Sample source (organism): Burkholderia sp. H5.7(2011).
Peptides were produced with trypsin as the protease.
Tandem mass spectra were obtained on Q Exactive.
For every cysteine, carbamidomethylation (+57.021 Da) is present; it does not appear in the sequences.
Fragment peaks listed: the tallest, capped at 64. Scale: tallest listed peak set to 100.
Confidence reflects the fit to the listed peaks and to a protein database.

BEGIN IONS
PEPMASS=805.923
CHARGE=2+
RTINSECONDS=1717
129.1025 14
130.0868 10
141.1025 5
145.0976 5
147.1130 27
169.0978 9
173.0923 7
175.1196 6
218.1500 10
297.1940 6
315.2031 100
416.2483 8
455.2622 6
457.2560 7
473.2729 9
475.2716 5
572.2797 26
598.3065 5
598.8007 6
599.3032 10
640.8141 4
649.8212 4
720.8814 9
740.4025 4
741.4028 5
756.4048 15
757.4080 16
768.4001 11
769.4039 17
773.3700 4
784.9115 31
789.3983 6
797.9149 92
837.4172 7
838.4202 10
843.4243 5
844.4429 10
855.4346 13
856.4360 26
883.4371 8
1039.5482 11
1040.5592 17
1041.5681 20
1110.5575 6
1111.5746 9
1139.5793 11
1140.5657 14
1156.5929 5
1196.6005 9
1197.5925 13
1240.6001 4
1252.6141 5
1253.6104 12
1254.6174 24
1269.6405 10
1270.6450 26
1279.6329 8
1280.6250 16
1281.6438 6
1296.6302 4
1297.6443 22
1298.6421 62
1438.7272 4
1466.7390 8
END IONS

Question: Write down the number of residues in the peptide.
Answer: Residues: 16.

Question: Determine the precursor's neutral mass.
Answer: From (m/z − 1.00728) × 2 we get 1609.831 Da.

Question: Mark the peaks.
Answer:
- 147.1130: y1 +K
- 218.1500: y2 +A
- 315.2031: y3 +P
- 416.2483: y4 +T
- 473.2729: y5 +G
- 756.4048: y7 +PW
- 1039.5482: y10 +PVS
- 173.0923: b2 +TA
- 457.2560: b5 +AGR
- 572.2797: b6 +D
- 768.4001: b8 +PV
- 855.4346: b9 +S
- 1296.6302: b13
- 129.1025: y1-H2O
- 130.0868: y1-NH3
- 297.1940: y3-H2O
- 455.2622: y5-H2O
- 837.4172: b9-H2O
- 145.0976: a2
- 740.4025: a8

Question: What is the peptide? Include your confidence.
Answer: TAAGRDPVSPWGTPAK
Posterior probability: 0.99

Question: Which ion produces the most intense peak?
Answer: Assignment for m/z 315.2031: y3, i.e. the last 3 residues (PAK), charge 1+.

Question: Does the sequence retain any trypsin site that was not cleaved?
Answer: The count is 1, after R5.

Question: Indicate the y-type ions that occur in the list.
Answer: y1, y2, y3, y4, y5, y7 and y10.